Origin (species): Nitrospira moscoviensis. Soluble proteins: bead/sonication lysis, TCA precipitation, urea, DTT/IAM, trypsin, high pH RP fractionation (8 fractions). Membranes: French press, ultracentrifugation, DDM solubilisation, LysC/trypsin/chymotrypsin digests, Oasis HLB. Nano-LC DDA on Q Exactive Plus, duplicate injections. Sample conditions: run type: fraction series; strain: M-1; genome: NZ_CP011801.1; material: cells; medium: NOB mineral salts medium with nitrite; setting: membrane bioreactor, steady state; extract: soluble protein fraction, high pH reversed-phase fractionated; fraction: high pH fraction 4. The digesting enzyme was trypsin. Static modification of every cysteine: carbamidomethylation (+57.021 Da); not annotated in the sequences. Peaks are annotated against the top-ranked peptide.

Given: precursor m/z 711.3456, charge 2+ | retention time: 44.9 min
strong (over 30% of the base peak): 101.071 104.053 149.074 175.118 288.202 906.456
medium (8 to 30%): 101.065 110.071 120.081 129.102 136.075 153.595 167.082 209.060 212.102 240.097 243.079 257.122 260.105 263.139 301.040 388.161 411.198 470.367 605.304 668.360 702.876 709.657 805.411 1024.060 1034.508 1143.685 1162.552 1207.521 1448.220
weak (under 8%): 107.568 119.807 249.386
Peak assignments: 101.071 -> imm. Q, 104.053 -> imm. M, 175.118 -> y1, 243.079 -> b2-NH3, 257.122 -> int QQ, 260.105 -> b2, 288.202 -> y2, 388.161 -> b3, 605.304 -> y5, 805.411 -> y7, 906.456 -> y8
Assignment: MQQQTSIAMDIR
Est. probability: 99%
Mods: none
Precursor mass error: -2.5 ppm
Cleavages seen: 7 of 11
Protein match: Putative RsbT co-antagonist protein rsbRA (NITMOv2_2687, A0A0K2GE18)
Precursor neutral mass: 1420.677 Da
Order not fixed by the main ion series: M1-Q2, S6-I7, A8-D10